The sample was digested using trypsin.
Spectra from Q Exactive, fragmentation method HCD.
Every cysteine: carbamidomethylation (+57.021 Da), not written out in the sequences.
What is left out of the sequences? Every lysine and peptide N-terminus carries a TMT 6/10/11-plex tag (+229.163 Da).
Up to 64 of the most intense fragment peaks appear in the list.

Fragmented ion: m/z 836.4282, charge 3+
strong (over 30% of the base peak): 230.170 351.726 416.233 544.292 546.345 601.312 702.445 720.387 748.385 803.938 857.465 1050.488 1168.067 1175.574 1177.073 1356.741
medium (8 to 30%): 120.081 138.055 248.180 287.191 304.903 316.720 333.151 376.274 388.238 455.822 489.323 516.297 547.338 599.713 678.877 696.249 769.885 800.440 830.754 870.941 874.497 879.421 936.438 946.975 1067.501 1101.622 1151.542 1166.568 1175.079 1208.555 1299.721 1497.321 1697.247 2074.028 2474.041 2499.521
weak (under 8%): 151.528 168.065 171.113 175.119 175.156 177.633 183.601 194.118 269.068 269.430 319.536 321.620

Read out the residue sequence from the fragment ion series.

The precursor ion at m/z 836.4282 carries charge 3+, so its neutral mass is 2506.263 Da.

Here is the y series, read from the C-terminus and starting from water plus a proton (19.018):
y1 376.274: +357.256 = K(+229.16)
y2 489.323: +113.049 = P(+15.99)
y3 546.345: +57.022 = G
y4 702.445: +156.100 = R
y6 874.497: +172.052 = perhaps D + G (order unknown)
y ion 1101.622: +227.125 = perhaps A + R, or L/I + N, or Q + V (order unknown)
y ion 1299.721: +198.099 = perhaps P + T (order unknown)
y ion 1356.741: +57.020 = G
From the final y ion to the full peptide (MH+): 1150.53 = a gap of unknown composition

b ladder (N-terminus first), start = proton (1.007):
b1 287.191: +286.184 = G with the terminal +229.16
b2 416.233: +129.042 = E
b3 544.292: +128.059 = Q
b4 601.312: +57.020 = G
b5 748.385: +147.073 = F
b6 879.421: +131.036 = M
b7 936.438: +57.017 = G
b8 1050.488: +114.050 = N
b9 1151.542: +101.054 = T
b10 1208.555: +57.013 = G

From these steps alone: GEQGFMGNTG[198.099][227.125][172.052]RGP[Oxidation]K.

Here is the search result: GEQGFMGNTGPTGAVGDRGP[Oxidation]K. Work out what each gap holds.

PT weighs 198.100, for the gap of 198.099.
GAV weighs 227.127, for the gap of 227.125.
GD weighs 172.048, for the gap of 172.052.
The peptide's calculated mass is 2506.264 Da.

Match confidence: very likely, 90%
Ion assignments: 376.27 [y(1)] | 489.32 [y(2)] | 546.35 [y(3)] | 702.45 [y(4)] | 351.73 [y(4)++] | 874.50 [y(6)] | 1101.62 [y(9)] | 1299.72 [y(11)] | 1356.74 [y(12)] | 678.88 [y(12)++] | 287.19 [b(1)] | 416.23 [b(2)] | 544.29 [b(3)] | 601.31 [b(4)] | 748.39 [b(5)] | 879.42 [b(6)] | 936.44 [b(7)] | 1050.49 [b(8)] | 1151.54 [b(9)] | 1208.56 [b(10)] | 800.44 [y(5)-NH3] | 857.47 [y(6)-NH3] | 720.39 [y(13)-H2O++] | 2074.03 [y(19)-H2O] | 388.24 [a(2)] | 516.30 [a(3)] | 830.75 [parent-NH3+++] | 171.11 [int. AV] | 120.08 [immonium F] | 230.17 [tag ion]